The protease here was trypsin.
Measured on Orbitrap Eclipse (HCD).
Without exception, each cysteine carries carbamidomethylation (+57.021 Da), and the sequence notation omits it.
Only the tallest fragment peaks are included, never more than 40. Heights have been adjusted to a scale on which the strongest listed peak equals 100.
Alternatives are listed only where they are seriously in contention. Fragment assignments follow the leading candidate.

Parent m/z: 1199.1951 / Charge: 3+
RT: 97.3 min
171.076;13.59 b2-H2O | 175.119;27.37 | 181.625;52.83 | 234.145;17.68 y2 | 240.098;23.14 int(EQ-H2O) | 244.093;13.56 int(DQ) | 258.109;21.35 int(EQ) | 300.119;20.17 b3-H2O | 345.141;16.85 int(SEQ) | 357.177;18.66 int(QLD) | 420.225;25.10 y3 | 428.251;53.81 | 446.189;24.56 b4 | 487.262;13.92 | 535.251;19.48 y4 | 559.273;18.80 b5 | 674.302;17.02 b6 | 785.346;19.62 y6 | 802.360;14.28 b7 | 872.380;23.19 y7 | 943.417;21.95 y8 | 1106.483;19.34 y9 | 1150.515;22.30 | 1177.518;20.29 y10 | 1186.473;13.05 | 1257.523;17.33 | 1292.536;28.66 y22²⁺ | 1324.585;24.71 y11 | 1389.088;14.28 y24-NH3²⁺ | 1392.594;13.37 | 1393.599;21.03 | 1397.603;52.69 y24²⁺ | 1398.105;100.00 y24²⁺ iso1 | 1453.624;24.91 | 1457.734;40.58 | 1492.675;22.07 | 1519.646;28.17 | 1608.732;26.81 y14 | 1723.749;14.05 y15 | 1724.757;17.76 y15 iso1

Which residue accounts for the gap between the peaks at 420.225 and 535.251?
The gap is 115.026, which matches aspartate (D), residue mass 115.027.

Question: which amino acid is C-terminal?
K, lysine.

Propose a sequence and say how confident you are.
1. TSEQLDQPIAACCFNHN[+0.9840]GNIFAYASSYDWSK - 90%

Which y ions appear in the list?
y2, y3, y4, y6, y7, y8, y9, y10, y11, y14, y15, y22 and y24.

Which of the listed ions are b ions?
b4, b5, b6 and b7.

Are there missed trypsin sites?
No, none.